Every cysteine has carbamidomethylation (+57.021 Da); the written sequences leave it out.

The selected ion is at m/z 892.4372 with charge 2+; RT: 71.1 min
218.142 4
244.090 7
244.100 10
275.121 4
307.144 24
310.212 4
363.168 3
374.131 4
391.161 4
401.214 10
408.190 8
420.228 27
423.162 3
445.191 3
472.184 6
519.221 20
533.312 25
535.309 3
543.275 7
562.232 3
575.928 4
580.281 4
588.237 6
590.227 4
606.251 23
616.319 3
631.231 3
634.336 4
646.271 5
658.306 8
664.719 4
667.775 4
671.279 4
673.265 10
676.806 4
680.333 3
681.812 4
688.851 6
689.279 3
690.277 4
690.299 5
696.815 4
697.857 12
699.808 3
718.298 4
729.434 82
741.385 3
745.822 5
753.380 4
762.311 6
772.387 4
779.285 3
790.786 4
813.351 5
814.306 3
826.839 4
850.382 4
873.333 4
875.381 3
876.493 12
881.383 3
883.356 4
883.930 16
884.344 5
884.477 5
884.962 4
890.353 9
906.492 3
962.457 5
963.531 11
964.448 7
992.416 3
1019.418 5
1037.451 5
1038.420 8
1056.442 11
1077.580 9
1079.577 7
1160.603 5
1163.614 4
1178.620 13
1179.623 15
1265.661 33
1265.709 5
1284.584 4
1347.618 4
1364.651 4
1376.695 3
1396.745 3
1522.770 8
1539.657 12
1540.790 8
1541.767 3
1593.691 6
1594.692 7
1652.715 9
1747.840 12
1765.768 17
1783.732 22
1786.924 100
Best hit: DQFQSTNSFPVIICK (confidence 99%)
Mods: only the fixed ones; Theoretical neutral mass: 1782.8611 Da; Error: -0.7 ppm; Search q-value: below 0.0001; Measured neutral mass: 1782.860 Da; Order not fixed by the main ion series: D1-Q2, P10-V11, C14-K15
Fragment assignments: 244.090 (b2); 307.144 (y2); 310.212 (int PVI); 363.168 (a3); 374.131 (b3-NH3); 391.161 (b3); 420.228 (y3); 519.221 (b4); 533.312 (y4); 588.237 (b5-H2O); 606.251 (b5); 688.851 (y12-NH3++); 689.279 (b6-H2O); 690.277 (b6-NH3); 729.434 (y6); 876.493 (y7); 883.930 (precursor-NH3++); 890.353 (b8-H2O); 963.531 (y8); 1038.420 (b9-NH3); 1077.580 (y9); 1160.603 (y10-H2O); 1178.620 (y10); 1179.623 (y10 13C); 1265.661 (y11); 1347.618 (b12-NH3); 1364.651 (b12); 1376.695 (y12-NH3); 1522.770 (y13-H2O); 1540.790 (y13)

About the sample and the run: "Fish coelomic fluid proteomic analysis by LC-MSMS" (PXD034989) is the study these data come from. Enzyme used for proteolysis: trypsin. MS/MS acquired on timsTOF Pro.